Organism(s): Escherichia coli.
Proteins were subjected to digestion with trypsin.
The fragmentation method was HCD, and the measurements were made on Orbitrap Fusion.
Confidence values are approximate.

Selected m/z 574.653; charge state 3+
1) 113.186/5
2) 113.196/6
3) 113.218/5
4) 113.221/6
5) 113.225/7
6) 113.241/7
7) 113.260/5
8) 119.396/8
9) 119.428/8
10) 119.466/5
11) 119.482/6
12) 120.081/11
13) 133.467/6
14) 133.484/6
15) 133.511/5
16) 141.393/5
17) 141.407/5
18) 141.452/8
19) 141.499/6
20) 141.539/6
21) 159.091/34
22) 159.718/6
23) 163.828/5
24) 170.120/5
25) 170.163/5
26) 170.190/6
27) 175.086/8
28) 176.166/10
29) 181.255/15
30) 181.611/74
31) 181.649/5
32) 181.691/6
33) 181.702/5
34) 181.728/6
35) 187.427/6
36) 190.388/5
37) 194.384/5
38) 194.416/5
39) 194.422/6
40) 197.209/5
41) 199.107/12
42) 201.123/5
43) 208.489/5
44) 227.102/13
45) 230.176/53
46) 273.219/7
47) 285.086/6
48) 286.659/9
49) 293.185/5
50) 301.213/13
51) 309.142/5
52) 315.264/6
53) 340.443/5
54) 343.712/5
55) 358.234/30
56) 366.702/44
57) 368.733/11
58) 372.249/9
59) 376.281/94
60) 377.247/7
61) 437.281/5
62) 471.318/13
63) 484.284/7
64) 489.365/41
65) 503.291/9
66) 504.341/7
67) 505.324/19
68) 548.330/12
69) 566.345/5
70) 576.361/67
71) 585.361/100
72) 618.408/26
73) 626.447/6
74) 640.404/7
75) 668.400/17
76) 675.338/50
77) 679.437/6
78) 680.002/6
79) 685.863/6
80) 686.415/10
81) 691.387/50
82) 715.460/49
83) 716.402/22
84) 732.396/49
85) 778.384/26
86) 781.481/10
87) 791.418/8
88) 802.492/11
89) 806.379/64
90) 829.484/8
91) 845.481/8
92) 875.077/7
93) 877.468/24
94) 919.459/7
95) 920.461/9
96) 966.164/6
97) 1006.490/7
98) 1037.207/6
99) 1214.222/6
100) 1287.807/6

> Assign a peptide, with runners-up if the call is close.
(tmt)-IGANM(ox)IWDAEK(tmt) (confidence 99%)

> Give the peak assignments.
585.361 -> b_4, 376.281 -> y_1, 576.361 -> y_3, 691.387 -> y_4, 732.396 -> b_5, 159.091 -> W immonium, 877.468 -> y_5, 505.324 -> y_2, 668.400 -> b_5-CH4SO, 471.318 -> b_3, 781.481 -> b_6-CH4SO, 845.481 -> b_6, 315.264 -> a_1